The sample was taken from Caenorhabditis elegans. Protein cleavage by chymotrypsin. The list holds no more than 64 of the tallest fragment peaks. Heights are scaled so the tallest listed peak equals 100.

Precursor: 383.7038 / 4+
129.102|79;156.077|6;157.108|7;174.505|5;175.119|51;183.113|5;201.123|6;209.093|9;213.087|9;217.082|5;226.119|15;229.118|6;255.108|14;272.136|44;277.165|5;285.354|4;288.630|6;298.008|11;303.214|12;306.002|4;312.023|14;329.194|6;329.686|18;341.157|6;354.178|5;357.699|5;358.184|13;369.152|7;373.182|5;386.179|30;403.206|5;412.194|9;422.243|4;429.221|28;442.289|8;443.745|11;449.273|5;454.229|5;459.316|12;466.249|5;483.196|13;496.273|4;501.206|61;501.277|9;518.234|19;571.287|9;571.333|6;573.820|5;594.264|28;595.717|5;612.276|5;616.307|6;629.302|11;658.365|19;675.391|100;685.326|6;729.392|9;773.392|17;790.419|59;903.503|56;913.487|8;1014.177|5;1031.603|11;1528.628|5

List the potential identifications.
RDNDKLDSERKR
How sure: very strong, 99%

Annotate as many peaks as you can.
| m/z | ion |
|---|---|
| 175.119 | y1 |
| 303.214 | y2 |
| 459.316 | y3 |
| 675.391 | y5 |
| 790.419 | y6 |
| 903.503 | y7 |
| 1031.603 | y8 |
| 573.820 | y9^2 |
| 272.136 | b2 |
| 386.179 | b3 |
| 501.206 | b4 |
| 629.302 | b5 |
| 157.108 | y1-H2O |
| 442.289 | y3-NH3 |
| 571.333 | y4-NH3 |
| 658.365 | y5-NH3 |
| 329.194 | y5-H2O^2 |
| 329.686 | y5-NH3^2 |
| 773.392 | y6-NH3 |
| 443.745 | y7-NH3^2 |
| 255.108 | b2-NH3 |
| 369.152 | b3-NH3 |
| 483.196 | b4-H2O |
| 612.276 | b5-NH3 |
| 358.184 | a3 |
| 201.123 | internal LD-CO |
| 217.082 | internal SE |
| 229.118 | internal LD |
| 373.182 | internal SER |
| 501.277 | internal SERK |

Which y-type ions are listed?
y1, y2, y3, y5, y6, y7, y8 and y9.

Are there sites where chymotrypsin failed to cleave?
The peptide has 1, after L6.

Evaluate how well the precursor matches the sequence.
The calculated m/z equals 383.7038; accordingly, the error equals -0.1 ppm.